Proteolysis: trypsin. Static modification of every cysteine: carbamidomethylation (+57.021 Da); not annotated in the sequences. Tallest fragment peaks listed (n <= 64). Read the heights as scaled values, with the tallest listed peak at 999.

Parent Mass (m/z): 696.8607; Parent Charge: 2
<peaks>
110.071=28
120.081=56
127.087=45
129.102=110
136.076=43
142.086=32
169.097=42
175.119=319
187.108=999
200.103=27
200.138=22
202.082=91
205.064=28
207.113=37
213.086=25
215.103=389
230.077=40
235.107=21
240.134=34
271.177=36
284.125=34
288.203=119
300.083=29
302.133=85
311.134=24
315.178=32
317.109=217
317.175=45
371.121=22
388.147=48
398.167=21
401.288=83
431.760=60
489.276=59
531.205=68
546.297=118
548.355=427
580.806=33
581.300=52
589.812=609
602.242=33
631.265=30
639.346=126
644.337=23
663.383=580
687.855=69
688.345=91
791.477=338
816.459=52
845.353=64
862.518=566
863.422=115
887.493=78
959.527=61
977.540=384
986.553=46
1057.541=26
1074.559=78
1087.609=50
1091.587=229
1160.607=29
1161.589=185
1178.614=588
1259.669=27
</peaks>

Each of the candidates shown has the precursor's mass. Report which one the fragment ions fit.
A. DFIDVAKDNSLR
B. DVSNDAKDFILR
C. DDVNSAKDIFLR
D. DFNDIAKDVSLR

It is B, DVSNDAKDFILR. Matched b and y fragment ions: 4 for A, 19 for B, 11 for C and 3 for D.

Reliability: 99%
Fragment matches: 120.08 immonium F, 175.12 y1, 187.11 a2, 200.14 AK internal, 202.08 SN internal, 215.10 b2, 230.08 ND internal, 271.18 y2-NH3, 284.13 b3-H2O, 288.20 y2, 302.13 b3, 317.11 SND internal, 388.15 SNDA internal, 398.17 b4-H2O, 401.29 y3, 431.76 y7^2, 489.28 y8^2, 531.21 b5, 546.30 y9^2, 548.36 y4, 580.81 y10-H2O^2, 581.30 y10-NH3^2, 589.81 y10^2, 602.24 b6, 639.35 y11^2, 663.38 y5, 687.86 precursor-H2O^2, 688.35 precursor-NH3^2, 791.48 y6, 862.52 y7, 959.53 y8-H2O, 977.54 y8, 1074.56 y9-NH3, 1091.59 y9, 1160.61 y10-H2O, 1161.59 y10-NH3, 1178.61 y10, 1259.67 y11-H2O